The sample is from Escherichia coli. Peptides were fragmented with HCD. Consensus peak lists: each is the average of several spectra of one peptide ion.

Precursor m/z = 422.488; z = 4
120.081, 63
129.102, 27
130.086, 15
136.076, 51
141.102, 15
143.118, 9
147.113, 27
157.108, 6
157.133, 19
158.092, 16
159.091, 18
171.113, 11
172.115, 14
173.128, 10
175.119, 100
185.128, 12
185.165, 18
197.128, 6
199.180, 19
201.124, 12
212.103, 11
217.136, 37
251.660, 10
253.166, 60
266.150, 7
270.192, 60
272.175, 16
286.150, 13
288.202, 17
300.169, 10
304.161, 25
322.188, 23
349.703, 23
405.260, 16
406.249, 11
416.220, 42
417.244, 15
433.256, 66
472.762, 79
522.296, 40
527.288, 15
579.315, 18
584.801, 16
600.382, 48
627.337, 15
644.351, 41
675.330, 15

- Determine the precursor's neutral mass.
  Neutral mass: 1685.923 Da; formula: (m/z − 1.00728) × 4.

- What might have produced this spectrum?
  LRYPNVIREEIER (0.99)

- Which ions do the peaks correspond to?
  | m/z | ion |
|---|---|
| 136.08 | Y immonium |
| 157.11 | y1-H2O |
| 158.09 | y1-NH3 |
| 175.12 | y1 |
| 212.10 | int PN |
| 253.17 | b2-NH3 |
| 270.19 | b2 |
| 286.15 | y2-H2O |
| 304.16 | y2 |
| 405.26 | a3 |
| 416.22 | y6^2 |
| 417.24 | y3 |
| 433.26 | b3 |
| 472.76 | y7^2 |
| 522.30 | y8^2 |
| 579.32 | y9^2 |
| 644.35 | b5 |
| 675.33 | y5 |

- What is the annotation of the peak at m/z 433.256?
  You are looking at b3 at m/z 433.256, which corresponds to the first 3 residues (LRY), charge 1+.